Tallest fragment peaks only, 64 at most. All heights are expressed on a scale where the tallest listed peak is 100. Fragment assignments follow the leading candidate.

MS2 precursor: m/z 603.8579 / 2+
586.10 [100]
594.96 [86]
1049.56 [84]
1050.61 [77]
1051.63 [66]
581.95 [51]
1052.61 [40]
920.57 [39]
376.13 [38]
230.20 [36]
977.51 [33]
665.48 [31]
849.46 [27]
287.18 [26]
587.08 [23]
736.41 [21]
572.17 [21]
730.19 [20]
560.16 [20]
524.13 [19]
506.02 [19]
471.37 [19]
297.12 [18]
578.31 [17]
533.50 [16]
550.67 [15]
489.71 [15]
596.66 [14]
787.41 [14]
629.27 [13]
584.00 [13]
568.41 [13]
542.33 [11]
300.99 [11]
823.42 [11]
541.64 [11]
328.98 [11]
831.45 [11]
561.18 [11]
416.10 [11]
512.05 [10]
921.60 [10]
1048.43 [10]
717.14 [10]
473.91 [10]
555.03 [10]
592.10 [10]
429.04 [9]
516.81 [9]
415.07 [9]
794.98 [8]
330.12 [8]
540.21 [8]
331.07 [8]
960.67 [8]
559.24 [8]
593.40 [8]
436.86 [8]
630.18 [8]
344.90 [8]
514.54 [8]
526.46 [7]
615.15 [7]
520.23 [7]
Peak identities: 376.13: y1; 578.31: y3; 665.48: y4; 736.41: y5; 823.42: y6; 920.57: y7; 287.18: b1; 471.37: b3; 542.33: b4; 629.27: b5; 730.19: b6; 831.45: b7; 524.13: b4-H2O; 594.96: p-H2O(2+); 921.60: y7 M+1
Putative peptide: [+229.1629]-GPSASTTK[+229.1629], confident, 99%
Chemical formula: C46[13C]8H93N11[15N]2O17; Monoisotopic mass: 1205.7021 Da; Intensity explained: 28%; Neutral mass: 1205.701 Da; Order taken from the database: none

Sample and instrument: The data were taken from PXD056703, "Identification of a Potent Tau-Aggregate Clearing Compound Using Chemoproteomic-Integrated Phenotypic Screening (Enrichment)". Derived from Homo sapiens. Experimental condition: strain: SH-SY5Y; material: cell lysate; extract: streptavidin enrichment of probe-labelled proteins. Peptides were produced with trypsin as the protease. Mass spectrometer Orbitrap Fusion Lumos, fragmentation CID. Fragment m/z values are accurate only to about 0.5.